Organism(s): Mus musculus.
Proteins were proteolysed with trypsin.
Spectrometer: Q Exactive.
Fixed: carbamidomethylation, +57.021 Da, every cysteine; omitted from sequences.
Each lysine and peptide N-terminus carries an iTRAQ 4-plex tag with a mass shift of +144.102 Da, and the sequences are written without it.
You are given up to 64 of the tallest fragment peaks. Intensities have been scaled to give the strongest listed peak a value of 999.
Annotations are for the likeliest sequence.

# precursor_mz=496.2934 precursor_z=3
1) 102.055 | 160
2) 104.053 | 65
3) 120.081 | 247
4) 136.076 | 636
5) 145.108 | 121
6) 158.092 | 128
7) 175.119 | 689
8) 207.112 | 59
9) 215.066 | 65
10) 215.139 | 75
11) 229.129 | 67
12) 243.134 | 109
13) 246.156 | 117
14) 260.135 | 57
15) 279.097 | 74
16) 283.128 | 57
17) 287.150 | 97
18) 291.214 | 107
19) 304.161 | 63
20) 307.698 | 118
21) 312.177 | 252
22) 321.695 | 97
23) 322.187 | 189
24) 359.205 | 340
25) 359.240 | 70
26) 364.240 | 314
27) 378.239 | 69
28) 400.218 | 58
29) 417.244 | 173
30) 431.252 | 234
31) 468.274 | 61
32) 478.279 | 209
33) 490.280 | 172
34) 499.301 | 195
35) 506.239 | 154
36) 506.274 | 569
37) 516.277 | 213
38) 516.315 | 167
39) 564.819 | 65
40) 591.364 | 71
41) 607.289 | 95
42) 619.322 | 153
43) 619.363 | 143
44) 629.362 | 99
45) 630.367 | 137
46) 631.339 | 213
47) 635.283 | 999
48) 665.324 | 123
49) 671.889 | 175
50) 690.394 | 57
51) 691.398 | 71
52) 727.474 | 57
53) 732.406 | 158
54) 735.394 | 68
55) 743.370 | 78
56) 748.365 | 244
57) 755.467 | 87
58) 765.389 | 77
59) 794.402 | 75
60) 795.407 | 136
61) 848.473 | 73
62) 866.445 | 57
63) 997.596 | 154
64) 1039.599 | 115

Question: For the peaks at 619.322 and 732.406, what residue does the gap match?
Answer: The separation is 113.084, consistent with leucine or isoleucine (L/I) at residue mass 113.084.

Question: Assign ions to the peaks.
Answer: 175.12 [y1 +R], 246.16 [y2 +A], 359.24 [y3 +L], 490.28 [y4 +M], 619.32 [y5 +E], 732.41 [y6 +L], 1039.60 [y9 +PPL], 321.70 [b4 2+], 755.47 [b5 +L], 378.24 [b5 2+], 997.60 [b7 +LE], 499.30 [b7 2+], 564.82 [b8 2+ +M], 158.09 [y1-NH3], 229.13 [y2-NH3], 431.25 [b2-NH3], 727.47 [a5], 102.06 [imm(E)], 104.05 [imm(M)], 120.08 [imm(F)], 145.11 [tag ion]

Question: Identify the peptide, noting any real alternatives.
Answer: {"FRPPLLEMLAR": "confident, 99%"}